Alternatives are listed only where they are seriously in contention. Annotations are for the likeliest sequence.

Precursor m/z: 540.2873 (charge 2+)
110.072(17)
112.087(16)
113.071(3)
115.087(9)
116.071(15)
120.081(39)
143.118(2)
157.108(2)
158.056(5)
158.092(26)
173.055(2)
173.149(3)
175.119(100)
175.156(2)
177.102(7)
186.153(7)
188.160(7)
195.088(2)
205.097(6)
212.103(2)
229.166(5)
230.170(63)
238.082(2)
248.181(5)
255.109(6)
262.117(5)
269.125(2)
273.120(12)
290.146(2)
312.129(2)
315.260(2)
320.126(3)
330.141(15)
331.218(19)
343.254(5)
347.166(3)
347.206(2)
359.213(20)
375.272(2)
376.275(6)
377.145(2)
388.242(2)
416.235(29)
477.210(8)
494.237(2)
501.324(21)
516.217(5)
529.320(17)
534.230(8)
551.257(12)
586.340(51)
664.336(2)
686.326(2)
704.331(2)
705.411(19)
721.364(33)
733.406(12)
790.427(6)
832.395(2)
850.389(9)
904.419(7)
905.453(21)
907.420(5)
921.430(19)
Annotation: {"y1": 175.119, "y2": 290.146, "y3": 347.166, "y4": 494.237, "y5": 551.257, "y6": 664.336, "y7": 721.364, "b1": 359.213, "b2": 416.235, "b3": 529.320, "b4": 586.340, "b5": 733.406, "b6": 790.427, "b7": 905.453, "y1-H2O": 157.108, "y1-NH3": 158.092, "y2-NH3": 273.120, "y3-NH3": 330.141, "y4-NH3": 477.210, "y5-NH3": 534.230, "y7-NH3": 704.331, "a1": 331.218, "a2": 388.242, "a3": 501.324, "a5": 705.411, "int GD": 173.055, "int GF-CO": 177.102, "int GF": 205.097, "int GFG": 262.117, "int FGD": 320.126, "int GFGD": 377.145, "Imm-R-NH3": 112.087, "Imm-F": 120.081, "intact tag": 230.170}
First choice: [TMT6plex]-EGIGFGDR - 99%
Molecular formula: C44[13C]4H75N12[15N]O15
Calculated monoisotopic mass: 1078.5610 Da
Explained intensity: 79%
Cleavages seen: 7 of 7
Protein: Serine/threonine-protein kinase N3 (PKN3, Q6P5Z2)
Residues: 708-715
Protein's organism: Homo sapiens

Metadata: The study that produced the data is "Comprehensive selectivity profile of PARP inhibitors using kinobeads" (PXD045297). Taxon: Homo sapiens. Lysate mix (HEK293, K-562, placenta, HepG2) incubated with kinobeads and inhibitor dose series (30 uM start, 5-fold dilution); TMT labelled, no offline fractionation, Orbitrap LC-MS/MS. Conditions of this sample: material: lysate mix of HEK293, K-562, HepG2 cells and placenta; method: kinobeads pull-down, TMT labelled. Digestion was done with trypsin.